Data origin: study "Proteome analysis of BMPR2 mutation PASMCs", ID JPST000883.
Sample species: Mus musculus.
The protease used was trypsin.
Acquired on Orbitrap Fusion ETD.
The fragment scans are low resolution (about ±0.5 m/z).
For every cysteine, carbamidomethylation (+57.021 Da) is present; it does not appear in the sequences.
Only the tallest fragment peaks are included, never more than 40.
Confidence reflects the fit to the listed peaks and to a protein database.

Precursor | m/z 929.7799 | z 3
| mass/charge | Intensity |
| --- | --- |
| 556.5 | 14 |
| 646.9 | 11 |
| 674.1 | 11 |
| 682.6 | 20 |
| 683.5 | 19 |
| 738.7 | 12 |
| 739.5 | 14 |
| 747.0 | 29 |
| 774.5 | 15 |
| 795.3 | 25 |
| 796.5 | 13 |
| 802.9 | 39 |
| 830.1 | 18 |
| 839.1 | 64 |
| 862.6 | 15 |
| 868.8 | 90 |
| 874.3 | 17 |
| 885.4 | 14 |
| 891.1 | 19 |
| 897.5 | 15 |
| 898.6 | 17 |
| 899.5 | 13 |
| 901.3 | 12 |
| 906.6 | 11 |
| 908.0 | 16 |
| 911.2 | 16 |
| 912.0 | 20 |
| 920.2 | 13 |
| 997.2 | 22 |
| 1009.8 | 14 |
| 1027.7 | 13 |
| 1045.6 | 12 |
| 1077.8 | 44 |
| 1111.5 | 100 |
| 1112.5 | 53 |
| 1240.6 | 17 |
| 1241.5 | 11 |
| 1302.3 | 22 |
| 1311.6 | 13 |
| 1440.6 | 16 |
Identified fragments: 885.4 y7; 1111.5 y9; 556.5 y9^2+; 1240.6 y10; 1311.6 y11; 1440.6 y12; 862.6 y15^2+; 891.1 y16^2+; 997.2 y18^2+; 1302.3 y24^2+; 868.8 y24^3+; 795.3 b8; 738.7 b15^2+; 774.5 b16^2+; 839.1 b17^2+; 830.1 b17-H2O^2+ or y23-H2O^3+; 796.5 b8 iso1; 1112.5 y9 iso1; 1241.5 y10 iso1
Likeliest peptide: ALPNGRDAPDGPSVEAEPEYTFEGLR [90%]
Modifications: none
Molecular formula: C121H183N33O43
Calculated monoisotopic mass: 2786.3148 Da
Precursor mass error: +1.1 ppm
Bond coverage: 9 of 25
Neutral mass: 2786.318 Da